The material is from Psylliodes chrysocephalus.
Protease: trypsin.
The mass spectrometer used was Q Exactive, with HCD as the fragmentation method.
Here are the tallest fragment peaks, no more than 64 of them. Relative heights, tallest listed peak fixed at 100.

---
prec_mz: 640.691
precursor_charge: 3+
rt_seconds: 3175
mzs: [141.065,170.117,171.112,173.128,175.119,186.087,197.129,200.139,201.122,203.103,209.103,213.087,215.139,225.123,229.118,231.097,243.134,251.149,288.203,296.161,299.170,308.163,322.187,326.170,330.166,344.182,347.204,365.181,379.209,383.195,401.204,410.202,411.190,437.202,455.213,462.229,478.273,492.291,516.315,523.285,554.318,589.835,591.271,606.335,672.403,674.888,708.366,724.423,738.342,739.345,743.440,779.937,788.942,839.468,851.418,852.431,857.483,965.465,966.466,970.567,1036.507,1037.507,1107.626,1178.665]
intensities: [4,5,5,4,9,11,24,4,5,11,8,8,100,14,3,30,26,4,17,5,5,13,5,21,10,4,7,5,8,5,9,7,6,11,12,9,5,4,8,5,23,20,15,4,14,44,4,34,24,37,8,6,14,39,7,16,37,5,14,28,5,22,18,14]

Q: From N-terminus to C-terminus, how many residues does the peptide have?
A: Its length is 18 residues.

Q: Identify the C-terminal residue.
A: R = arginine.

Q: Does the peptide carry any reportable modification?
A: None to report.

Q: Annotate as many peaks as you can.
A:
y1 +R: 175.119
y2 +L: 288.203
y4 +VE: 516.315
y6 +GV: 672.403
y7 +A: 743.440
y8 +N: 857.483
y9 +I: 970.567
y10 +H: 1107.626
y10 2+: 554.318
y11 +A: 1178.665
y11 2+: 589.835
y13 2+ +AV: 674.888
y14 2+ +V: 724.423
y15 2+ +E: 788.942
y16 2+ +T: 839.468
b2 +EI: 243.134
b3 +T: 344.182
y15-H2O 2+: 779.937
b2-H2O: 225.123
b3-H2O: 326.170
b4-H2O: 455.213
b10-H2O 2+: 523.285
a2: 215.139
internal-VA: 171.112
internal-NA: 186.087
internal-EV-CO: 201.122
internal-TE-CO: 203.103
internal-AH: 209.103
internal-TE-H2O: 213.087
internal-EV: 229.118
internal-TE: 231.097
internal-HI: 251.149
internal-INA: 299.170
internal-AHI: 322.187
internal-TEV: 330.166
internal-AVAH: 379.209
internal-TEVA: 401.204

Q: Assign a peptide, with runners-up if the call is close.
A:
1. EITEVAVAHINAGVVELR (confidence 99%)

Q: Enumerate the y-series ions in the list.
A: y1, y2, y4, y6, y7, y8, y9, y10, y11, y13, y14, y15 and y16.

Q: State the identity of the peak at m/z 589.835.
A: m/z 589.835, ion y11 2+, the last 11 residues (AHINAGVVELR), charge 2+.